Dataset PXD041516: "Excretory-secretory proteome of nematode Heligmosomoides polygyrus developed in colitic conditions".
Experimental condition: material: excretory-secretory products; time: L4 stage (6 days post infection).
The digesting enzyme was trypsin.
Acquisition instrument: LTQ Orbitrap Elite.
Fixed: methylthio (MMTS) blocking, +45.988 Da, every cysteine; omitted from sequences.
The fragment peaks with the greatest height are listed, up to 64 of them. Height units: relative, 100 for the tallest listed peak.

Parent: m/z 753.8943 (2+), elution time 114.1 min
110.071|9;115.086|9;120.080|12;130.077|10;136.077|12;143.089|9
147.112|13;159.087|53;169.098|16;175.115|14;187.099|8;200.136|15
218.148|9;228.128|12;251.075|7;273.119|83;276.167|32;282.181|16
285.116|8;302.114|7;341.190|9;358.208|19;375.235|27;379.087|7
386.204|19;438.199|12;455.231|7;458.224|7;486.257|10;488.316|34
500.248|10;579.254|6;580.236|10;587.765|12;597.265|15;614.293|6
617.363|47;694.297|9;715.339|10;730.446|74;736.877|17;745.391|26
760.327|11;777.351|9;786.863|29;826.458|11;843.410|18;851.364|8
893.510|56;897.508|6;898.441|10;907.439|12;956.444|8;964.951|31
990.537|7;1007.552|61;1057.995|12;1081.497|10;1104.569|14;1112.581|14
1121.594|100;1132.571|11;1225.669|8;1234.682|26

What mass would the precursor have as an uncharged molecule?
The m/z less the proton mass (1.00728), all multiplied by 2, is 1505.774 Da.

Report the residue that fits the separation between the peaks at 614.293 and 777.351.
gap=163.058; residue=tyrosine (Y); residue mass=163.063

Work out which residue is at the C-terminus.
Arginine, written R.

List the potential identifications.
  TGNLNNYLELVTR - 90%

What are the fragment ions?
136.077: immonium Y, 273.119: b3, 276.167: y2, 358.208: y3-NH3, 375.235: y3, 386.204: b4, 488.316: y4, 500.248: b5, 597.265: b6-NH3, 614.293: b6, 617.363: y5, 730.446: y6, 745.391: p-NH3 2+, 760.327: b7-NH3, 777.351: b7, 893.510: y7, 990.537: y8-NH3, 1007.552: y8, 1104.569: y9-NH3, 1121.594: y9, 1132.571: b10, 1234.682: y10